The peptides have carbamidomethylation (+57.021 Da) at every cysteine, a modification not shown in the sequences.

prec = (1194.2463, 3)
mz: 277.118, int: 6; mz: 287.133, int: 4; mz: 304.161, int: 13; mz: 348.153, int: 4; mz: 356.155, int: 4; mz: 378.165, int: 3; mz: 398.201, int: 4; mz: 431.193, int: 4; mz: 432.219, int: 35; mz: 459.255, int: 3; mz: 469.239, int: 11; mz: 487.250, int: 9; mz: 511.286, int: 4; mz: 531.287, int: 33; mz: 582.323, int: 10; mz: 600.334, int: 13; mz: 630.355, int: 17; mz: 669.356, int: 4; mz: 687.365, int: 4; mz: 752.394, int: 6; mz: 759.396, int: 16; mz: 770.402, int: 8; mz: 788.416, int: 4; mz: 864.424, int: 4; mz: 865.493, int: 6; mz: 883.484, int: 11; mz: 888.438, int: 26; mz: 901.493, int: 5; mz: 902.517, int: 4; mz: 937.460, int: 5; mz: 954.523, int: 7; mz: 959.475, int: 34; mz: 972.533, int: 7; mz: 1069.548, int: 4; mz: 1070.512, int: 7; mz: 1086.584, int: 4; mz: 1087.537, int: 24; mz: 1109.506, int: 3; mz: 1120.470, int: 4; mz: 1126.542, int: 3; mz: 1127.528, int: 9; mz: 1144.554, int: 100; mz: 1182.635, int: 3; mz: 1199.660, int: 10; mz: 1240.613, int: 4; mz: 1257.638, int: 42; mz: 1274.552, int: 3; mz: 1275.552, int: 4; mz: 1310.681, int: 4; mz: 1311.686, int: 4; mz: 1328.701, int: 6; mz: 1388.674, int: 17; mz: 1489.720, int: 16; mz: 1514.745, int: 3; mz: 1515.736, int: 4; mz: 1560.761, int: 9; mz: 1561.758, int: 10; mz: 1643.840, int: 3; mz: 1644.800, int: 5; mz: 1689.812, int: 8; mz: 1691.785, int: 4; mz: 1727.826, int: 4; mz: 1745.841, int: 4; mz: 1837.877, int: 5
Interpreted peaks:
y2	304.161
y3	432.219
y4	531.287
y5	630.355
y6	759.396
y7	888.438
y8	959.475
y9	1087.537
y10	1144.554
y11	1257.638
y12	1388.674
y13	1489.720
y14	1560.761
y15	1689.812
b4	287.133
b6	487.250
b7	600.334
b8	687.365
b9	788.416
b10	901.493
b11	972.533
b12	1086.584
b13	1199.660
b14	1328.701
y9-NH3	1070.512
y10-H2O	1126.542
y10-NH3	1127.528
y11-NH3	1240.613
b5-H2O	356.155
b6-H2O	469.239
b7-H2O	582.323
b8-H2O	669.356
b9-H2O	770.402
b10-H2O	883.484
b11-H2O	954.523
b12-NH3	1069.548
b13-NH3	1182.635
b14-H2O	1310.681
b14-NH3	1311.686
b18-NH3	1727.826
a6	459.255
internal-FE	277.118
internal-FEA	348.153
internal-ETF	378.165
y14 isotope	1561.758
Possible peptides:
  ASGASILSTLANLEGEETFEATMLGQAEEVVQER - high
Modifications: none; Share of listed intensity explained: 88%; Cleavages seen: 24 of 33; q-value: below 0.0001; Precursor neutral mass: 3579.717 Da; Residues whose order the peaks leave open: A1-A4, S5-I6, G15-F19, E33-R34

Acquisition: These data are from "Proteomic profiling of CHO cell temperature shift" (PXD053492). The sample was obtained from Cricetulus griseus. The protease used was trypsin. Which instrument and fragmentation? Orbitrap Eclipse and HCD.